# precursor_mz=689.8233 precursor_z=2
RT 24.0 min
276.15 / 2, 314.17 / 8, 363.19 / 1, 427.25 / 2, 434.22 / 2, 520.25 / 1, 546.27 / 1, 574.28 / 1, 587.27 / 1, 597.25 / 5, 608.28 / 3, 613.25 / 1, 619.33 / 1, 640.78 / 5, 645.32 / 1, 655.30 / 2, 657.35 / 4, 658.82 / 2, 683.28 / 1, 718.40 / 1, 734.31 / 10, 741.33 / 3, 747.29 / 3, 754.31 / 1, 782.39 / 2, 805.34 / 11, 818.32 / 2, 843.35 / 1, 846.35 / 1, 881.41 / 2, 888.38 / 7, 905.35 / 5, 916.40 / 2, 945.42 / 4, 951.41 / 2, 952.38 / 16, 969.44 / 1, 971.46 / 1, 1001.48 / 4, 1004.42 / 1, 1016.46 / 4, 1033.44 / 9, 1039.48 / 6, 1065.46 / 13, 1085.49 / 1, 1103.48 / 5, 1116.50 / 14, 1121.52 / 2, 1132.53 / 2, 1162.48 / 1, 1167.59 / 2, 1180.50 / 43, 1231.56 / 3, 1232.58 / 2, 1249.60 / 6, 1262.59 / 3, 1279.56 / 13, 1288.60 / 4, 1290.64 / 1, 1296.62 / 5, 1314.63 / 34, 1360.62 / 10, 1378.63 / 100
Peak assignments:
| m/z | ion |
|---|---|
| 276.15 | y2 +KE |
| 363.19 | y3 +S |
| 434.22 | y4 +A |
| 597.25 | y5 +M(+31.99) |
| 734.31 | y6 +H |
| 805.34 | y7 +A |
| 952.38 | y8 +M(+15.99) |
| 1065.46 | y9 +L |
| 1180.50 | y10 +D |
| 1279.56 | y11 +V |
| 314.17 | b3 +VVD |
| 427.25 | b4 +L |
| 574.28 | b5 +M(+15.99) |
| 645.32 | b6 +A |
| 782.39 | b7 +H |
| 945.42 | b8 +M(+31.99) |
| 1016.46 | b9 +A |
| 1103.48 | b10 +S |
| 1231.56 | b11 +K |
| 888.38 | y8-CH4SO |
| 1116.50 | y10-CH4SO |
| 1162.48 | y10-H2O |
| 881.41 | b8-CH4SO |
| 1039.48 | b10-CH4SO |
| 1085.49 | b10-H2O |
| 1378.63 | precursor |
ID: VVDLM(+15.99)AHM(+31.99)ASKE
Chance of being right: 90%
Molecular formula: C56H95N15O21S2
Mass error: +3.8 ppm
Explained intensity: 68%
Cleavages seen: 11 of 11
Source protein: Glyceraldehyde-3-phosphate dehydrogenase (GAPDH, P04406)
Organism: Homo sapiens
Measured neutral mass: 1377.632 Da
Order not shown by the fragments: none

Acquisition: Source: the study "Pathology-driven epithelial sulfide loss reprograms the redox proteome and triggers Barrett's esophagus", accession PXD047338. This sample is of Homo sapiens origin. The sample: material: esophageal biopsy. Protein digestion was performed with trypsin. Measurements were performed with timsTOF Pro 2 as the instrument.